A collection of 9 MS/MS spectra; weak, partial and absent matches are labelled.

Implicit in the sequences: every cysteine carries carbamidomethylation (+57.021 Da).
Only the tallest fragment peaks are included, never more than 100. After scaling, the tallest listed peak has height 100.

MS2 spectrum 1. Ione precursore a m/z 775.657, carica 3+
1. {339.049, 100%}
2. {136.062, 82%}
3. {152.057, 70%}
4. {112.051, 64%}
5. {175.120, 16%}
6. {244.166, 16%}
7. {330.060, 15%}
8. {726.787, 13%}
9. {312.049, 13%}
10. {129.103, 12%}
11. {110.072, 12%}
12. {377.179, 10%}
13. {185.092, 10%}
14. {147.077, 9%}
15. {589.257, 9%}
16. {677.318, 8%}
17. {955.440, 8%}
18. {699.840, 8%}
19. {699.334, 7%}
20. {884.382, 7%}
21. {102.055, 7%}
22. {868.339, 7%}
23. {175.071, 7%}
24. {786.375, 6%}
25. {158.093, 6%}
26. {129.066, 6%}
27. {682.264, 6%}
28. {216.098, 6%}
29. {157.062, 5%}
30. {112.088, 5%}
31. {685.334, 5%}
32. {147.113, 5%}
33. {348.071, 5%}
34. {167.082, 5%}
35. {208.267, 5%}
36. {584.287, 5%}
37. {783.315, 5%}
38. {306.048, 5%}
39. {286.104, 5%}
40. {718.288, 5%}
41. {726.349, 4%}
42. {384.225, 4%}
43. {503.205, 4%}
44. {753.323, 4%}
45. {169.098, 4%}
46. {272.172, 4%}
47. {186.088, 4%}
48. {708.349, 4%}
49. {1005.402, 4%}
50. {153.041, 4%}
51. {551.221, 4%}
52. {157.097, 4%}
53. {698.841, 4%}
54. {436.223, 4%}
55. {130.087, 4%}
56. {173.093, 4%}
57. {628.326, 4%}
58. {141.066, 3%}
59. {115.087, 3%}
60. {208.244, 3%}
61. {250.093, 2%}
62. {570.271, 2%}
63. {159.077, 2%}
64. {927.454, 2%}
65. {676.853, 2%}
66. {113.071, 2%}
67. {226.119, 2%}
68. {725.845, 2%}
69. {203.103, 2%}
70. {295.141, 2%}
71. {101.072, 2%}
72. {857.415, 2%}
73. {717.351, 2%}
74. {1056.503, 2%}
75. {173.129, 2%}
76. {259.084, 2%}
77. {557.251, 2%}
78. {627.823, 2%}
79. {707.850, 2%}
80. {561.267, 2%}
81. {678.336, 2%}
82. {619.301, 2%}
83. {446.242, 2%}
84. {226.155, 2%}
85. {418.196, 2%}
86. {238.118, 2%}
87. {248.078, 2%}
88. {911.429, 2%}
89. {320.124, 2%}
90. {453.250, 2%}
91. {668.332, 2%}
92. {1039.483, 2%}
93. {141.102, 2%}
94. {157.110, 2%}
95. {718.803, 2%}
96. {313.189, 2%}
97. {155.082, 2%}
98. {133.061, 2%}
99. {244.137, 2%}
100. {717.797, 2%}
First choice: SSEERPPTATTNATTMS(ph)AS(ph)PK via the M+1 peak [80%]
What each peak is:
* 244.17 = y2
* 129.10 = y1-H2O
* 147.08 = a2
* 589.26 = b5
* 955.44 = b9
* 102.06 = Imm-E
* 868.34 = y16^2
* 175.07 = b2
* 682.26 = y6-H3PO4
* 157.06 = b2-H2O
* 112.09 = Imm-R-NH3
* 147.11 = y1
* 783.32 = y7-H3PO4
* 286.10 = b3-H2O
* 384.23 = y4-H3PO4
* 551.22 = y5-H3PO4
* 157.10 = y3-H3PO4^2
* 130.09 = y1-NH3
* 570.27 = b11-H2O^2
* 927.45 = a9
* 1056.50 = b10
* 226.16 = y2-H2O
* 1039.48 = b10-NH3
* 313.19 = y3-H3PO4

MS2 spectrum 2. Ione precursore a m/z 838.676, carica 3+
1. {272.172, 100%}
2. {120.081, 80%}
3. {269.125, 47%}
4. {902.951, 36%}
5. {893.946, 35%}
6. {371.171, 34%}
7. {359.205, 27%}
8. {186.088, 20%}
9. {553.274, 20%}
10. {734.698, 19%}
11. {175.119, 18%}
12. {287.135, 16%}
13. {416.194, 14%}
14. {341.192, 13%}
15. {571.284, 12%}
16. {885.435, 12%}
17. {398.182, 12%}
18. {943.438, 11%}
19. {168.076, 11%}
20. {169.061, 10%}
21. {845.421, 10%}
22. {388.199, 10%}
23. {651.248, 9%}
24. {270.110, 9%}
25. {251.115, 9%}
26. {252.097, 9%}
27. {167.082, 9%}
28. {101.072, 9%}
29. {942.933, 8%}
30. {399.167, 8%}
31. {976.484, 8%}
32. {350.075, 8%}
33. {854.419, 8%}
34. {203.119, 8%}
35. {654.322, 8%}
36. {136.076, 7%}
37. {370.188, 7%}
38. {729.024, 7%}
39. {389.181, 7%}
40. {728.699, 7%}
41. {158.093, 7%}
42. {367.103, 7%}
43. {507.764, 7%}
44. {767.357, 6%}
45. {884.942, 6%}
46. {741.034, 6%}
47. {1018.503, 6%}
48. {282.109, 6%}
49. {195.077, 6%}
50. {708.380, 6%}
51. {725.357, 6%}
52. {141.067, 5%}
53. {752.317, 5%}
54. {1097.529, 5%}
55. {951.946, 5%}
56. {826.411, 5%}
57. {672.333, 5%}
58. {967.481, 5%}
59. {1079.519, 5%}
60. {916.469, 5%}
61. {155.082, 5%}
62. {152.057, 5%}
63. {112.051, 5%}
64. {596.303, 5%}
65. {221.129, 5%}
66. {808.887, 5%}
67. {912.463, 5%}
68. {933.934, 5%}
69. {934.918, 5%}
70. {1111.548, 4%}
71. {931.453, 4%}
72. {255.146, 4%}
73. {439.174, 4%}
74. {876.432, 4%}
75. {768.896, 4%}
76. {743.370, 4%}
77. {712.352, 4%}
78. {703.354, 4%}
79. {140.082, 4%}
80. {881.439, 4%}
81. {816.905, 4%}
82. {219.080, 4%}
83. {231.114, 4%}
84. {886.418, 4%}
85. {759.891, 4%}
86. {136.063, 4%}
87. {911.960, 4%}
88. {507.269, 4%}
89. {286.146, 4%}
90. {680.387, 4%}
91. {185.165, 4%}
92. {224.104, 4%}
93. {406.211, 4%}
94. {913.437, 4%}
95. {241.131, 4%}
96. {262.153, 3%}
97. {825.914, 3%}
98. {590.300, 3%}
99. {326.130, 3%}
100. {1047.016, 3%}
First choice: QGT(ph)FPGNLSRT(ph)PS(ph)STATPDSPR [25%]; alternatively QGT(ph)FPGNLSRT(ph)PSST(ph)ATPDSPR [15%]; alternatively QGT(ph)FPGNLS(ph)RTPS(ph)STATPDSPR [10%]; alternatively QGT(ph)FPGNLS(ph)RT(ph)PSSTATPDSPR [10%]
What each peak is (first sequence):
* 272.17 = y2
* 120.08 = Imm-F
* 269.13 = b3-H3PO4
* 359.21 = y3
* 186.09 = b2
* 553.27 = y5-H2O
* 175.12 = y1
* 416.19 = b4-H3PO4
* 341.19 = y3-H2O
* 571.28 = y5
* 168.08 = b2-H2O
* 169.06 = b2-NH3
* 101.07 = a1
* 350.08 = b3-NH3
* 654.32 = y6-H2O
* 158.09 = a2
* 367.10 = b3
* 725.36 = y7-H2O
* 1097.53 = y11-H3PO4
* 951.95 = y18-H3PO4^2
* 826.41 = y8-H2O
* 672.33 = y6
* 155.08 = internal PG
* 931.45 = y9
* 255.15 = y2-NH3
* 743.37 = y7
* 286.15 = y5^2
* 913.44 = y9-H2O

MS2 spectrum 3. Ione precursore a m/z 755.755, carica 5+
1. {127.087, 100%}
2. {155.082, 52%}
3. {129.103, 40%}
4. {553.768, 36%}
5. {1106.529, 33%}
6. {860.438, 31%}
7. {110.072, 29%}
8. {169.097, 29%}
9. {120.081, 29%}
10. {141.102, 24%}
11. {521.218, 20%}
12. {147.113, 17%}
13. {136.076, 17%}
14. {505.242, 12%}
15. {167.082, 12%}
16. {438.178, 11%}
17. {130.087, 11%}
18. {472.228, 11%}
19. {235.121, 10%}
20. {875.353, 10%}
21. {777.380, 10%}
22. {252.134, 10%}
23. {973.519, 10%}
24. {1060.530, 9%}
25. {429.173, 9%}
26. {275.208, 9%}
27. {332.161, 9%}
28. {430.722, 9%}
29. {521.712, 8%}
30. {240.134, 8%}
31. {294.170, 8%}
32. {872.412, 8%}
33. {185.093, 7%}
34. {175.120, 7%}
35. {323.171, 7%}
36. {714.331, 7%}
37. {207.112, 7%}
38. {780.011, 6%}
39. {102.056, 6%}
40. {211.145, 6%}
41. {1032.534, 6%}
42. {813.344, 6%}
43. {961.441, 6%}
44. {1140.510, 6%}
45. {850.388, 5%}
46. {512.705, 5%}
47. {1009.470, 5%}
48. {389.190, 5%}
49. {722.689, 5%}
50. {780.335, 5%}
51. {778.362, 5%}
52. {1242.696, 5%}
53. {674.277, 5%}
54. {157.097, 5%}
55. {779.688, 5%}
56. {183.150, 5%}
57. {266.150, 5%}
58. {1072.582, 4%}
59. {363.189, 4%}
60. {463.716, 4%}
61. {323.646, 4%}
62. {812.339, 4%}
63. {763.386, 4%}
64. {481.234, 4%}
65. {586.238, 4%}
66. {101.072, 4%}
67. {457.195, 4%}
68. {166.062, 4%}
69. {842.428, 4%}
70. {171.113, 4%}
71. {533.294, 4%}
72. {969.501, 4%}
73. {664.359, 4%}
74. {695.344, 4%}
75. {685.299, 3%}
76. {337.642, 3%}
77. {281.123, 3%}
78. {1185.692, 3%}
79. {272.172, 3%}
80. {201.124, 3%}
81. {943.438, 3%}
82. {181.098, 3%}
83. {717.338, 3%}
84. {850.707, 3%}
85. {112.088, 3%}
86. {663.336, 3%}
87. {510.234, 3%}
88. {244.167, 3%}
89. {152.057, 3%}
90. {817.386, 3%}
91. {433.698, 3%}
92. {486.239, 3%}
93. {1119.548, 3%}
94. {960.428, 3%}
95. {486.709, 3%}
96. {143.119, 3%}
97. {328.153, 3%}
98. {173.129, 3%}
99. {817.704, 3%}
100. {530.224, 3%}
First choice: GPPAYANTGRDS(ph)LNGGDIHEEYHGLVLPTEEEKK via the M+1 peak [30%]; alternatively GPPAYANTGRDSLNGGDIHEEY(ph)HGLVLPTEEEKK via the M+1 peak [30%]; alternatively GPPAYANTGRDSLN(deam)GGDIHEEY(ph)HGLVLPTEEEKK [15%]; alternatively GPPAYANT(ph)GRDSLNGGDIHEEYHGLVLPTEEEKK via the M+1 peak [15%]
What each peak is (first sequence):
* 127.09 = a2
* 155.08 = b2
* 129.10 = y1-H2O
* 860.44 = y7
* 110.07 = Imm-H
* 147.11 = y1
* 136.08 = Imm-Y
* 130.09 = y1-NH3
* 252.13 = b3
* 973.52 = y8
* 275.21 = y2
* 332.16 = internal PAY
* 430.72 = y7^2
* 323.17 = b4
* 714.33 = internal PTEEEK
* 102.06 = Imm-E
* 722.69 = y18^3
* 1242.70 = y11
* 266.15 = internal PPA
* 1072.58 = y9
* 763.39 = y6
* 586.24 = internal PTEEE
* 457.20 = internal PTEE
* 842.43 = y7-H2O
* 533.29 = y4
* 1185.69 = y10
* 112.09 = Imm-R-NH3
* 486.24 = b5
* 328.15 = internal PTE

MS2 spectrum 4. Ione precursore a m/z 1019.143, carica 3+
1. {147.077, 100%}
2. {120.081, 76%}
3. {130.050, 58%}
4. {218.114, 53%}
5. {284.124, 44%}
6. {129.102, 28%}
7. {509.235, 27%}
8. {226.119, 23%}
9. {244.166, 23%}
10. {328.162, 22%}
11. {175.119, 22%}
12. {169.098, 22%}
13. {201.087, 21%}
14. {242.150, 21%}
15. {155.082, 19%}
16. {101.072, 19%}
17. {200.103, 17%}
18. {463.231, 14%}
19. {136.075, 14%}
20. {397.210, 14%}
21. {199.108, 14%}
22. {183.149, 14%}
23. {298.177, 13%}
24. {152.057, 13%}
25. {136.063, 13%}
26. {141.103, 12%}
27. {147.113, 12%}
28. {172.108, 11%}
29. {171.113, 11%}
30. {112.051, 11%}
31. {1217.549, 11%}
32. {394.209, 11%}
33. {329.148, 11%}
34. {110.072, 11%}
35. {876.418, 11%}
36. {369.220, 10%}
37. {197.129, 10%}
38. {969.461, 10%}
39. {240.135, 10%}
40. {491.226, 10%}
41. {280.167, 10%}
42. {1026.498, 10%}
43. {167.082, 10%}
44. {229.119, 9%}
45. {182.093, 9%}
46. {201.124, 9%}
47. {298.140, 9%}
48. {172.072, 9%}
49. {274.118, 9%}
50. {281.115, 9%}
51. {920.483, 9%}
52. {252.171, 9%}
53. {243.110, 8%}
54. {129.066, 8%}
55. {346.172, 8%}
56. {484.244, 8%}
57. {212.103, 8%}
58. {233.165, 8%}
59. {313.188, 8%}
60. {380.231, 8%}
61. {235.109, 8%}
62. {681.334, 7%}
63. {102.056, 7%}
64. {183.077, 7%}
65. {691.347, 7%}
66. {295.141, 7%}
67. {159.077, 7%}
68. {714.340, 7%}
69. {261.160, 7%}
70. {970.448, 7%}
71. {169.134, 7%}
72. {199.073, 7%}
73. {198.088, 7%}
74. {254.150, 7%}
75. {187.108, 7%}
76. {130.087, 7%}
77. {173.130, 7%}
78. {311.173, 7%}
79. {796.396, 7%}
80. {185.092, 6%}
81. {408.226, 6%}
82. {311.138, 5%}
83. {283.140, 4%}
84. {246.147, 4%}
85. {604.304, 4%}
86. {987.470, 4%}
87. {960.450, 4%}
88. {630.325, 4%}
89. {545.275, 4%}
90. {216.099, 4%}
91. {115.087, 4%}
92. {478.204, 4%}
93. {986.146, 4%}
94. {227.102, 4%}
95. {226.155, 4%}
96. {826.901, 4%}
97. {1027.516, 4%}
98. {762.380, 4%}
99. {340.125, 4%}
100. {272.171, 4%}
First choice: no confident match

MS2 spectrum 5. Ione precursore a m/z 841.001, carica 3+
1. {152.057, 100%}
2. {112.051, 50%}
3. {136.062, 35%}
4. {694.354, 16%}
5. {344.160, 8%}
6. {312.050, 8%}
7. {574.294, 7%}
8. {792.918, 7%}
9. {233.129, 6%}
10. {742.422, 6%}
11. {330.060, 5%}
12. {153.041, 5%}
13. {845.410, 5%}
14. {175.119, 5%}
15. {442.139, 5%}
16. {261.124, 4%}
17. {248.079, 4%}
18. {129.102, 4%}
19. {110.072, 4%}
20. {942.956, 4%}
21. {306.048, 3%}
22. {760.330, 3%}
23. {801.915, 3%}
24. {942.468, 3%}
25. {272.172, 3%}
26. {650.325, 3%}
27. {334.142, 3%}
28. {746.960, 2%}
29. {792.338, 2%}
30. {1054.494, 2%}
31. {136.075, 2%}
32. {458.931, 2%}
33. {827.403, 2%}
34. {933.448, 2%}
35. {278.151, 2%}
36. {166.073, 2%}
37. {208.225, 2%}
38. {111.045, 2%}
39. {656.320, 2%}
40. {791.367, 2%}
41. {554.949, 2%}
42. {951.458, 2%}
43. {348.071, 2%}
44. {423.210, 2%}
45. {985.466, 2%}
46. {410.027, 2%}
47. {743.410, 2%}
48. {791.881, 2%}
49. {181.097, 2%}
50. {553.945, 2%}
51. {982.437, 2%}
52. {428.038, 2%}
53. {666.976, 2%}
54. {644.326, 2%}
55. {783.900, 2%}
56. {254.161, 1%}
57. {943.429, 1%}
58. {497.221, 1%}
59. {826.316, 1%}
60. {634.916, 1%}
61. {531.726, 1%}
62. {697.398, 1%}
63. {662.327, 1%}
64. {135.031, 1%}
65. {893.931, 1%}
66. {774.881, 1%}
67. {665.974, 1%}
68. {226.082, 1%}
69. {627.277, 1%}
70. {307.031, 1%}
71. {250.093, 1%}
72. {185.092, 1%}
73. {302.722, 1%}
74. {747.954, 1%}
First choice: PYT(ph)PPSHRS(ph)PASS(ph)APSSPSQSR [45%]; alternatively PYT(ph)PPS(ph)HRSPASS(ph)APSSPSQSR [10%]; alternatively PYT(ph)PPSHRS(ph)PAS(ph)SAPSSPSQSR [10%]
What each peak is (first sequence):
* 344.16 = b3-H3PO4
* 574.29 = y5
* 233.13 = a2
* 845.41 = y8
* 175.12 = y1
* 442.14 = b3
* 261.12 = b2
* 110.07 = Imm-H
* 136.08 = Imm-Y
* 827.40 = y8-H2O
* 423.21 = y8^2
* 985.47 = y10-H3PO4
* 627.28 = b11-H3PO4^2

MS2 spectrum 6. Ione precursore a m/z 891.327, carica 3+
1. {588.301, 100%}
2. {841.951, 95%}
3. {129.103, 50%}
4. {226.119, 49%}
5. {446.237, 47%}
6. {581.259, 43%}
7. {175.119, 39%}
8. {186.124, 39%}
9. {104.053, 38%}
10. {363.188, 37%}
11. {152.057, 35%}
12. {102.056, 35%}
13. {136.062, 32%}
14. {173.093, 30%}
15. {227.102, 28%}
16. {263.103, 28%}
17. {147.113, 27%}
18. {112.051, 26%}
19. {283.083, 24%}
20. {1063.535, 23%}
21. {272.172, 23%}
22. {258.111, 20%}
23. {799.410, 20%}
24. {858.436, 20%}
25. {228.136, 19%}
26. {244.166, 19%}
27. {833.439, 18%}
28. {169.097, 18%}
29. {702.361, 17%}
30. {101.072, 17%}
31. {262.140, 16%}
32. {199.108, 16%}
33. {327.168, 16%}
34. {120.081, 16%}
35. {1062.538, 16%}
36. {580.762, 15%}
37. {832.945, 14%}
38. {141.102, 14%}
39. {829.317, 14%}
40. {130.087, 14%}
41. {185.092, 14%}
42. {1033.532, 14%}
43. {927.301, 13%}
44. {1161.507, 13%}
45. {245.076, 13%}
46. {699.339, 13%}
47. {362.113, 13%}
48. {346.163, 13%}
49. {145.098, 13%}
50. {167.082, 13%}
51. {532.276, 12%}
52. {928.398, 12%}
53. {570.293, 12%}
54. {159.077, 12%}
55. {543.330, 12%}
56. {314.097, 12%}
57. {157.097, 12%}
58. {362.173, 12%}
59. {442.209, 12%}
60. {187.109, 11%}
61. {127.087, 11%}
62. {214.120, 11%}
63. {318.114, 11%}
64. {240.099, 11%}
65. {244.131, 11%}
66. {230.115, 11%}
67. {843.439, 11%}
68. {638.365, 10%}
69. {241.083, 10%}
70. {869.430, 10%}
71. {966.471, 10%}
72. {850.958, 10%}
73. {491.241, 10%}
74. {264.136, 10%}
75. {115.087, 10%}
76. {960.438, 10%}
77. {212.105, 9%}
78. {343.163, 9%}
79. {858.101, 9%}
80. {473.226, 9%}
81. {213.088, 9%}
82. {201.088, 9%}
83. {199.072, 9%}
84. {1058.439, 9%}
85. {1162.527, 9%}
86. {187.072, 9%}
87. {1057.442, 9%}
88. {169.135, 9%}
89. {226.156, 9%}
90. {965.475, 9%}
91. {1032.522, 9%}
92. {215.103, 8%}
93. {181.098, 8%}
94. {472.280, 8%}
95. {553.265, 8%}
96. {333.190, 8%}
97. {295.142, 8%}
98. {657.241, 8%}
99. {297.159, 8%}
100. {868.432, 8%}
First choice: TAVS(ph)EDEDVEMADAS(ph)DEQPQTDK via the M+2 peak [95%]
Calculated mass: 2668.9613 Da
Matched intensity: 32%
Bonds covered: 9 of 22
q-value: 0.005
What each peak is:
* 588.30 = y5
* 129.10 = y1-H2O
* 104.05 = Imm-M
* 363.19 = y3
* 102.06 = Imm-E
* 173.09 = b2
* 147.11 = y1
* 258.11 = internal ADA
* 244.17 = a3
* 101.07 = Imm-Q
* 262.14 = y2
* 327.17 = internal PQT
* 829.32 = b8-H3PO4
* 130.09 = y1-NH3
* 927.30 = b8
* 699.34 = y6-NH3
* 346.16 = y3-NH3
* 145.10 = a2
* 928.40 = b9-H3PO4
* 570.29 = y5-H2O
* 318.11 = internal MAD
* 244.13 = y2-H2O
* 491.24 = y4
* 960.44 = y8
* 1058.44 = b10-H3PO4+i
* 1057.44 = b10-H3PO4
* 657.24 = y11^2

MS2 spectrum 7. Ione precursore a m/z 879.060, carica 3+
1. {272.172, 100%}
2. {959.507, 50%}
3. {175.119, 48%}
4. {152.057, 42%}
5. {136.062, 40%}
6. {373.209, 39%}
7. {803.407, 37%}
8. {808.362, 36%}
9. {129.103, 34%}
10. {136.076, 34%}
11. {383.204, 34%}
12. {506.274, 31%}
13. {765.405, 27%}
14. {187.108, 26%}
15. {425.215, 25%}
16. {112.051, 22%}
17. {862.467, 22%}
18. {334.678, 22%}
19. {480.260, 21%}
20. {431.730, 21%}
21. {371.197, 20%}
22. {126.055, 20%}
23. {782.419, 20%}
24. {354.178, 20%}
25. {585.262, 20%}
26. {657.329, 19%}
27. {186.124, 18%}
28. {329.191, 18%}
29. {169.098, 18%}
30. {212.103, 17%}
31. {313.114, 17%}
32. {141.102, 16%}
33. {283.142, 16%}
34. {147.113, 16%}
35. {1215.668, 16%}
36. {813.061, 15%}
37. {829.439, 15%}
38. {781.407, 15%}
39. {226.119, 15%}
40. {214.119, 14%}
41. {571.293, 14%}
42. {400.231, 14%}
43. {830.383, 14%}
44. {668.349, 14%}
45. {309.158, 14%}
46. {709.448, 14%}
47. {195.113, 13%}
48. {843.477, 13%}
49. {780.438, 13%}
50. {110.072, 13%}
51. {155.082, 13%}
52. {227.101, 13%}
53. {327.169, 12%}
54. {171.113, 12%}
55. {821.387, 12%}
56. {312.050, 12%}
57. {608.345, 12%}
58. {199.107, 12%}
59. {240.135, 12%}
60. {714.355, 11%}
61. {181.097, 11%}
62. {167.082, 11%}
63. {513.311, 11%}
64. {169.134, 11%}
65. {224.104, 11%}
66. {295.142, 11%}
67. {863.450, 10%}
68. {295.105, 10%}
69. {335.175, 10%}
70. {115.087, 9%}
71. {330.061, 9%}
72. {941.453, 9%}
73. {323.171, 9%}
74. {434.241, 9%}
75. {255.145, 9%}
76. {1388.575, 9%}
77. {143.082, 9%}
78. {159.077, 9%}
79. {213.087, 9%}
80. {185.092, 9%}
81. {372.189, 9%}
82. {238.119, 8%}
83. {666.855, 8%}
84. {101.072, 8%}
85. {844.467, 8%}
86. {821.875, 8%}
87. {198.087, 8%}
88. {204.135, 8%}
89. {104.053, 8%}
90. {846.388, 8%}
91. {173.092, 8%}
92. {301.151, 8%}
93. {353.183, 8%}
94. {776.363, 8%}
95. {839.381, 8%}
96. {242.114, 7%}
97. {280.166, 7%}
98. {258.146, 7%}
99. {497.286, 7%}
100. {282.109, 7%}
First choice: TATPNTPASTSNMAS(ph)YPPPPPNGAGR via the M+1 peak [25%]; alternatively TATPNT(ph)PASTSNMASYPPPPPNGAGR via the M+1 peak [25%]; alternatively TAT(ph)PNTPASTSNMASYPPPPPNGAGR via the M+1 peak [20%]
What each peak is (first sequence):
* 959.51 = y10
* 175.12 = y1
* 136.08 = Imm-Y
* 383.20 = y8^2
* 765.41 = y8
* 334.68 = y7^2
* 480.26 = y10^2
* 431.73 = y9^2
* 371.20 = b4
* 571.29 = y6
* 668.35 = y7
* 309.16 = internal PPN
* 155.08 = b2-H2O
* 104.05 = Imm-M
* 173.09 = b2
* 353.18 = b4-H2O

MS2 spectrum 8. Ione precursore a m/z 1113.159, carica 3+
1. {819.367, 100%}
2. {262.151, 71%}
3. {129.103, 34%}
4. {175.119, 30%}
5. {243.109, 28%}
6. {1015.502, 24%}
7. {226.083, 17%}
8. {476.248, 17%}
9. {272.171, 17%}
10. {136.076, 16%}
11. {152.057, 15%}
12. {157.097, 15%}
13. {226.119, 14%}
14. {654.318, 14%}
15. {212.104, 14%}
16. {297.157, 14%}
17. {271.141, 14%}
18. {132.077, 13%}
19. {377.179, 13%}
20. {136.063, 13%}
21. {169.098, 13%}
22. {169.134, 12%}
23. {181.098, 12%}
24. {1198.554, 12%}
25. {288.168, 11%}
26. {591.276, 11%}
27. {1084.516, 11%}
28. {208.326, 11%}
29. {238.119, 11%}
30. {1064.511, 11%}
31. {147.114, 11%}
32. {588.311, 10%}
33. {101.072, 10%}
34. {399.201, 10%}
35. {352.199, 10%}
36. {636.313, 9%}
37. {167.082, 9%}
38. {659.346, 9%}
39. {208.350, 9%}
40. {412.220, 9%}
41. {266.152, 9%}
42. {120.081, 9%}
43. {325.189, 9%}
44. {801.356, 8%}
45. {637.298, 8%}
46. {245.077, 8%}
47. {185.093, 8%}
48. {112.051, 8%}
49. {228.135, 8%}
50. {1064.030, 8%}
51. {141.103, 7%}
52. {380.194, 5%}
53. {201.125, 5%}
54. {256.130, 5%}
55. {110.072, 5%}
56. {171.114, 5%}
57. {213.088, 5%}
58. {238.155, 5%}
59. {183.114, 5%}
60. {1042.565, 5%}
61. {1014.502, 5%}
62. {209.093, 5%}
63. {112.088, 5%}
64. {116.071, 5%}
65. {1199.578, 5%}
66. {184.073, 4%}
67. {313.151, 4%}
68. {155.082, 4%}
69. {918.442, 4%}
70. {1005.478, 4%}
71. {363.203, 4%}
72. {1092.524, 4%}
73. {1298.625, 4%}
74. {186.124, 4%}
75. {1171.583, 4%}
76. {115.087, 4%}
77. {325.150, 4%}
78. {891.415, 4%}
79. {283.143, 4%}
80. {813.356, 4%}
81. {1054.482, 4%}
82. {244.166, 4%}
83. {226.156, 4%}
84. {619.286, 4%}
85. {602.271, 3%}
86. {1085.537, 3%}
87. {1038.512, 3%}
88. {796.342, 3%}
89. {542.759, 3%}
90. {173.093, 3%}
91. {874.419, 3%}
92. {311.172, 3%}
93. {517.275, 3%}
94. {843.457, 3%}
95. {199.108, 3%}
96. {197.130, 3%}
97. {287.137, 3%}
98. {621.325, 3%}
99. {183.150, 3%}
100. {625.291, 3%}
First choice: GVNQPSAPS(ph)APNLANASGEVVNS(ph)PVPMDVDSR via the M+1 peak [60%]; alternatively GVNQPSAPSAPNLANAS(ph)GEVVNS(ph)PVPMDVDSR via the M+1 peak [25%]
What each peak is (first sequence):
* 819.37 = y7
* 262.15 = y2
* 129.10 = a2
* 175.12 = y1
* 243.11 = internal NQ
* 1015.50 = y9
* 476.25 = y4
* 157.10 = b2
* 226.12 = internal QP
* 654.32 = b7
* 212.10 = internal PN
* 271.14 = b3
* 377.18 = y3
* 169.10 = internal AP
* 169.13 = internal PV-CO
* 1198.55 = y11-H3PO4
* 591.28 = y5
* 1084.52 = y10-H3PO4
* 238.12 = internal PSA-H2O
* 101.07 = Imm-Q
* 399.20 = b4
* 636.31 = b7-H2O
* 167.08 = internal PS-H2O
* 325.19 = internal PNL
* 801.36 = y7-H2O
* 637.30 = b7-NH3
* 185.09 = internal PS
* 228.14 = internal NL
* 141.10 = internal AP-CO
* 256.13 = internal PSA
* 112.09 = Imm-R-NH3
* 313.15 = internal QPS
* 918.44 = y8
* 283.14 = internal APN
* 542.76 = y10-H3PO4^2
* 197.13 = internal PV
* 287.14 = y5-H2O^2

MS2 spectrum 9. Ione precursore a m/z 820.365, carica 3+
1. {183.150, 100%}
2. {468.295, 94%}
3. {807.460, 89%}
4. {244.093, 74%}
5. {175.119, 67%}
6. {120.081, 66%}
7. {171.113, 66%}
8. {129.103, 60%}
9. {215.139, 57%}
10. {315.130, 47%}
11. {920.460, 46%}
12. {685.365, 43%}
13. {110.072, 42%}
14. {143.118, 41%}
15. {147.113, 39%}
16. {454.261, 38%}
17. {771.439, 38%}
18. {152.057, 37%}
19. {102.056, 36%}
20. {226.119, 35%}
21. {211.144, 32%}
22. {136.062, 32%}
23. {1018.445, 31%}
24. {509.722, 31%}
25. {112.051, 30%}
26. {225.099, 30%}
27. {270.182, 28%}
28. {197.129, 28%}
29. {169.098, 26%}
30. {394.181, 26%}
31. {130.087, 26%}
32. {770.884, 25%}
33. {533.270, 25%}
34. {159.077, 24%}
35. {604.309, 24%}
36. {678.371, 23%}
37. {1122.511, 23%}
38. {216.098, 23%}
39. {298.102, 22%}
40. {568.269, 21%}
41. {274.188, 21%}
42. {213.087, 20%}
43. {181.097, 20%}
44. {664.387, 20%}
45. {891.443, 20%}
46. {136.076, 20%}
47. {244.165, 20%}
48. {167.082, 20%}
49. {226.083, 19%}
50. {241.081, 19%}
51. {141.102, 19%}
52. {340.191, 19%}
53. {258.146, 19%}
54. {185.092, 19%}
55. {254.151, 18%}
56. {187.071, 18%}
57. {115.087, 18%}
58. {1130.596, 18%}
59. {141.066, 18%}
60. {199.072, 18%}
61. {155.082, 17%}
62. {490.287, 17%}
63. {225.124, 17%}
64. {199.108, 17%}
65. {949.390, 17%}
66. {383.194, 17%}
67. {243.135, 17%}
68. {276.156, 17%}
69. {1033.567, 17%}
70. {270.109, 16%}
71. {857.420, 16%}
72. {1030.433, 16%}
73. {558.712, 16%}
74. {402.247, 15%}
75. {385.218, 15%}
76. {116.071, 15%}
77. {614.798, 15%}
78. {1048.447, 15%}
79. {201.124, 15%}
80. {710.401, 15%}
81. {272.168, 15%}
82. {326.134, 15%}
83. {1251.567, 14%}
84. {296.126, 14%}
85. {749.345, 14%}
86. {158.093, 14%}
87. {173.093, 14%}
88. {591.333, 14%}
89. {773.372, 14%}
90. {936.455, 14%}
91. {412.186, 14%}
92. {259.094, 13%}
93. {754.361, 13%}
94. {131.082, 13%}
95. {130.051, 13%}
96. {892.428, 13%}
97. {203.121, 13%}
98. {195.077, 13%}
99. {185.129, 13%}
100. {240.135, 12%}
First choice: ELGTNATET(ph)PIEGEEESTTLEK via the M+1 peak [70%]; alternatively ELGTNAT(ph)ETPIEGEEESTTLEK via the M+1 peak [10%]; alternatively ELGT(ph)NATETPIEGEEESTTLEK via the M+1 peak [10%]
What each peak is (first sequence):
* 129.10 = y1-H2O
* 215.14 = a2
* 147.11 = y1
* 102.06 = a1
* 130.09 = y1-NH3
* 678.37 = y6
* 1122.51 = y10
* 568.27 = b6-H2O
* 258.15 = y2-H2O
* 490.29 = y4
* 225.12 = b2-H2O
* 383.19 = b4-H2O
* 243.14 = b2
* 276.16 = y2
* 1251.57 = y11
* 591.33 = y5
* 936.46 = y8

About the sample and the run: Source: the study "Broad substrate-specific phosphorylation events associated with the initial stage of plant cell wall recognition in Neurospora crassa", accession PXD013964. Sampled organism(s): Neurospora crassa. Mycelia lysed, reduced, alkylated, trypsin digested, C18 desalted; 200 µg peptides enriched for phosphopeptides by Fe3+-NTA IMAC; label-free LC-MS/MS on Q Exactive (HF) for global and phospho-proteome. Protein digestion was performed with trypsin.